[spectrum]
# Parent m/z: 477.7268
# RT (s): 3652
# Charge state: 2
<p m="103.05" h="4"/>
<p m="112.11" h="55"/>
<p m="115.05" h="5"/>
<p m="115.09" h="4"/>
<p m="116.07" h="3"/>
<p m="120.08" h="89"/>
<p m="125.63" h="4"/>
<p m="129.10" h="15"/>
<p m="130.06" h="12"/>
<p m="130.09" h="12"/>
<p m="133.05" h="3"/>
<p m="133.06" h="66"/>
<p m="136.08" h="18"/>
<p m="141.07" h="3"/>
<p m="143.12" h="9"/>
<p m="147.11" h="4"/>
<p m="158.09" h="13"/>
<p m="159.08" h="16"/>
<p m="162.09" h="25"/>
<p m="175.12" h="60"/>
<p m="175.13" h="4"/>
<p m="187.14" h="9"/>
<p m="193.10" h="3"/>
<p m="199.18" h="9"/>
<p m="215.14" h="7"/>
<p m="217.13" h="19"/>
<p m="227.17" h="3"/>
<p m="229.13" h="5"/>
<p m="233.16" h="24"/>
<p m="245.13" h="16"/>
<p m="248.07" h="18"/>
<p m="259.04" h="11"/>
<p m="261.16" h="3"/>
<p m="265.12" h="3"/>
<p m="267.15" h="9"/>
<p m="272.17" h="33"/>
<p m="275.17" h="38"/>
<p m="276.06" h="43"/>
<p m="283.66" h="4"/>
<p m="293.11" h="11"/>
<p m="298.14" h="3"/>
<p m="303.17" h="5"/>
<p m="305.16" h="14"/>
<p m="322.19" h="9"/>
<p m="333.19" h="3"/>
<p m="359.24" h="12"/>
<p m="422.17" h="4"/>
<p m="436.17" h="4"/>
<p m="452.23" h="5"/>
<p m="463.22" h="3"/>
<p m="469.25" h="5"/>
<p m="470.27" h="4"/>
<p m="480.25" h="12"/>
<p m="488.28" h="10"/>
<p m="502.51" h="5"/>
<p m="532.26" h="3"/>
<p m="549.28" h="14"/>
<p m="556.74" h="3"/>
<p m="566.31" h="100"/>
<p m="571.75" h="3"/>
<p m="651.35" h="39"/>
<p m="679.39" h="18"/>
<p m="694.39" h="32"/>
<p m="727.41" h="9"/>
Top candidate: DC(+57.02)IPFFR [0.99]
Chemical formula: C44H63N11O11S; Precursor mass error: -4.1 ppm; Bond coverage: 5 of 6; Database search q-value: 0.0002; Neutral mass: 953.439 Da
Ion assignments: 120.08 -> imm(F), 158.09 -> y(1)-NH3+, 175.12 -> y(1)+, 248.07 -> a(2)+, 276.06 -> b(2)+, 283.66 -> y(4)++, 305.16 -> y(2)-NH3+, 322.19 -> y(2)+, 452.23 -> y(3)-NH3+, 469.25 -> y(3)+, 549.28 -> y(4)-NH3+, 566.31 -> y(4)+, 679.39 -> y(5)+

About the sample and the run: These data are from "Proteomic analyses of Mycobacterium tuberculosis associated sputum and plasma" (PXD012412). Organisms in this study: Mycobacterium tuberculosis and Homo sapiens. Recorded for this sample: extract: FASP tryptic digest. Digestion protease: trypsin. The mass spectrometer used was Q Exactive, with HCD as the fragmentation method.